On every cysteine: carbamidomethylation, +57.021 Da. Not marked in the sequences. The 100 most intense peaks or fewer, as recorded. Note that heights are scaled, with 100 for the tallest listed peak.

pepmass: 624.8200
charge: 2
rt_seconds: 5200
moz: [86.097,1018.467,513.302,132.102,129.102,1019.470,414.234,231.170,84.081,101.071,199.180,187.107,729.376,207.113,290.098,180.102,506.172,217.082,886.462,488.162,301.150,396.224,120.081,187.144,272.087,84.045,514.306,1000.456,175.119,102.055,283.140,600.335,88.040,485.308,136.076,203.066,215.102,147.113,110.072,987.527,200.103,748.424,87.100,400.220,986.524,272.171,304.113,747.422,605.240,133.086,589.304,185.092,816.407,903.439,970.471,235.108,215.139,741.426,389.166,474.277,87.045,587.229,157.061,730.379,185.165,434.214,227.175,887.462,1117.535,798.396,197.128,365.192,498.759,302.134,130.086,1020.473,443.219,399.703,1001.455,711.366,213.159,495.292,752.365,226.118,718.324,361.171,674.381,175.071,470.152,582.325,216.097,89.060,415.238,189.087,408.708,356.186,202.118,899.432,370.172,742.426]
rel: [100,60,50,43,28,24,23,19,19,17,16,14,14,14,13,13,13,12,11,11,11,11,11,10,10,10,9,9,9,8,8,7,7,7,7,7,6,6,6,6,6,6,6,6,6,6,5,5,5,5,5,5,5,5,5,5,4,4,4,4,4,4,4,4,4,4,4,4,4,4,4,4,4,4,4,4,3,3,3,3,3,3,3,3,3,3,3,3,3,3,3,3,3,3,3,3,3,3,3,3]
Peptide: DGKLVSESSDVL
P(correct): 99%
Could also be: none
Mods: none
Explained intensity: 65%
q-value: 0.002
Source protein: Keratin, type II cytoskeletal 8 (KRT8, P05787)
Location: 470-481
Measured neutral mass: 1247.625 Da
Termini: one end was not made by the enzyme
Residues whose order the peaks leave open: D1-K3
Ions assigned: 84.05 imm(E-H2O), 84.08 imm(K-NH3), 86.10 imm(L/I), 87.10 imm(L/I) M+1, 88.04 a1, 102.06 imm(E), 132.10 y1, 157.06 internal SS-H2O, 175.07 internal SS, 187.11 internal VS, 189.09 internal SE-CO, 203.07 internal SD, 213.16 y2-H2O, 215.10 internal DV, 217.08 internal SE, 231.17 y2, 272.09 internal SSD-H2O, 283.14 b3-H2O, 290.10 internal SSD, 301.15 b3, 302.13 internal SDV, 304.11 internal SES, 356.19 b7-H2O++, 365.19 b7++, 389.17 internal SSDV, 396.22 b4-H2O, 399.70 b8-H2O++, 408.71 b8++, 414.23 b4, 415.24 b4 M+1, 443.22 b9-H2O++, 485.31 a5, 495.29 b5-H2O, 513.30 b5, 514.31 b5 M+1, 582.33 b6-H2O, 600.34 b6, 711.37 b7-H2O, 718.32 y7-H2O, 729.38 b7, 730.38 b7 M+1, 798.40 b8-H2O, 816.41 b8, 903.44 b9, 1000.46 b10-H2O, 1001.46 b10-H2O M+1, 1018.47 b10, 1019.47 b10 M+1, 1020.47 b10 M+2, 1117.54 b11

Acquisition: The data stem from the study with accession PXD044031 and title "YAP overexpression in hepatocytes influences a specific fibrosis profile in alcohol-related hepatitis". The origin of the sample is Homo sapiens. The study examines fibrogenesis in severe alcohol-related hepatitis and how YAP-activated hepatocytes influence myofibroblast stimulation. Bulk proteomics compared soluble and insoluble protein fractions of liver tissue from patients with severe alcohol-related hepatitis, alcohol-related cirrhosis and healthy controls. Conditions of this sample: material: liver tissue; extract: insoluble fraction (RIPA pellet re-extraction). The peptides come from proteins digested with trypsin. Mass spectrometer: Q Exactive Plus. Fragmentation method: HCD.